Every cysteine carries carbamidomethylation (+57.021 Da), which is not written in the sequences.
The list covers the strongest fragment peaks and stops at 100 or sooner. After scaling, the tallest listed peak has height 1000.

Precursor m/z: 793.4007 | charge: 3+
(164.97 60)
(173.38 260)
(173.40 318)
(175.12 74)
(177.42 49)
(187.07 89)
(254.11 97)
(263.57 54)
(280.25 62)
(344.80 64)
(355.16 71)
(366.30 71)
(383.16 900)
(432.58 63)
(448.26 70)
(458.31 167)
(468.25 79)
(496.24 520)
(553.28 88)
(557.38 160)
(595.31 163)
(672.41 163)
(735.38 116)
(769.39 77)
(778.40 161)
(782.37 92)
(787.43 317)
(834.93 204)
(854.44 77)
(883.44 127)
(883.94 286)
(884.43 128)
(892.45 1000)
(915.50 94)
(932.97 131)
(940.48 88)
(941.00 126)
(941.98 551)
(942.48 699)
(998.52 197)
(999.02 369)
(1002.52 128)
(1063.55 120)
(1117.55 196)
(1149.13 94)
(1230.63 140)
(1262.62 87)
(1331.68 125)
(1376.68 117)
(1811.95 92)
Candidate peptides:
1. VN[Ammonia-loss]GELVDISHTLDSQDDVALVR 70%
Annotation:
mz,ion
175.12,y1
187.07,internal GE
254.11,b3
355.16,a4
383.16,b4
458.31,y4
496.24,b5
557.38,y5
595.31,b6
672.41,y6
769.39,y14-H2O^2
778.40,y14^2
787.43,y7
834.93,y15^2
883.44,y16-H2O^2
883.94,y16-NH3^2
892.45,y16^2
915.50,y8
932.97,y17-H2O^2
941.98,y17^2
942.48,y17^2 iso1
998.52,y18^2
999.02,y18^2 iso1
1002.52,y9
1117.55,y10
1230.63,y11
1331.68,y12
1376.68,b13

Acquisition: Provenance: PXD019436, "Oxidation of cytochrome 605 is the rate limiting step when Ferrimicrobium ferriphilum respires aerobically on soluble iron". organism=Ferrimicrobium acidiphilum DSM 19497. The sample: run type: fraction series; strain: DSM 19497; material: cells; fraction: basic reverse phase fraction 07. For digestion, trypsin was used. The spectra come from Orbitrap Fusion, and fragmentation was by HCD.